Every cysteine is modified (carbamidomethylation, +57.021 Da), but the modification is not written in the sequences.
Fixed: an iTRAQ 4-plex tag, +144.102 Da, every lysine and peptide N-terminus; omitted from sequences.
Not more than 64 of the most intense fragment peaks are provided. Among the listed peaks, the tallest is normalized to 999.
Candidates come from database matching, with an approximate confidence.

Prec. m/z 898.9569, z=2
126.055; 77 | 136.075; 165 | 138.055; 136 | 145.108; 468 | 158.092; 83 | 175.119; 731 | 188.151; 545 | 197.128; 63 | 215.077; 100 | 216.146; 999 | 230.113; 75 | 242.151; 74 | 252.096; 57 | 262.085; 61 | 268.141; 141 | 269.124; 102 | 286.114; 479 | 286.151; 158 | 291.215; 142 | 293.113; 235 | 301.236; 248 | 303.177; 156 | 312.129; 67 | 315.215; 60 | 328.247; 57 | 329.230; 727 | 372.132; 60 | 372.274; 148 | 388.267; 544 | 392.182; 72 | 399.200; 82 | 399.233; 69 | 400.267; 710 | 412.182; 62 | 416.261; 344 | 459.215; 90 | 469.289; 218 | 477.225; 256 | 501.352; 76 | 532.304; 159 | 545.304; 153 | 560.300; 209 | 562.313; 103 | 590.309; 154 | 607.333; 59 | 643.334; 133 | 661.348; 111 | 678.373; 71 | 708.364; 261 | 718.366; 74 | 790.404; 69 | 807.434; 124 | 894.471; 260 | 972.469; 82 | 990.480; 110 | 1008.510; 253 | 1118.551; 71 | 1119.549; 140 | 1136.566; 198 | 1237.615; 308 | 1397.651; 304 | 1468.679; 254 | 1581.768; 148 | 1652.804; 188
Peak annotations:
mz,ion
136.075,imm(Y)
145.108,cleaved tag
158.092,y1-NH3
175.119,y1
188.151,a1
216.146,b1
230.113,internal TQ
242.151,internal IQ
262.085,internal CT
286.151,y2-NH3
293.113,internal YE
301.236,a2
303.177,y2
329.230,b2
372.274,a3
392.182,internal VYE
399.233,y3-NH3
400.267,b3
416.261,y3
532.304,a4
545.304,y4
560.300,b4
643.334,b5-H2O
661.348,b5
708.364,y5
790.404,y6-NH3
807.434,y6
894.471,y7
972.469,b8-H2O
990.480,b8
1008.510,y8
1118.551,y9-H2O
1119.549,y9-NH3
1136.566,y9
1237.615,y10
1397.651,y11
1468.679,y12
1581.768,y13
ID: ALACTQNSVYEIQR (prob. 99%)
Molecular formula: C73[13C]3H125N22[15N]O25S; Precursor error: -0.9 ppm; Matched intensity: 73%; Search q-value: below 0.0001; Taxon: Mus musculus; Precursor neutral mass: 1795.899 Da

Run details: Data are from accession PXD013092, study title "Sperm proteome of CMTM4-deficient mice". The biological material was derived from Mus musculus. Recorded for this sample: material: sperm; itraq mix: Cmtm4 knockout and wild type. Protein cleavage by trypsin. The instrument used was Q Exactive.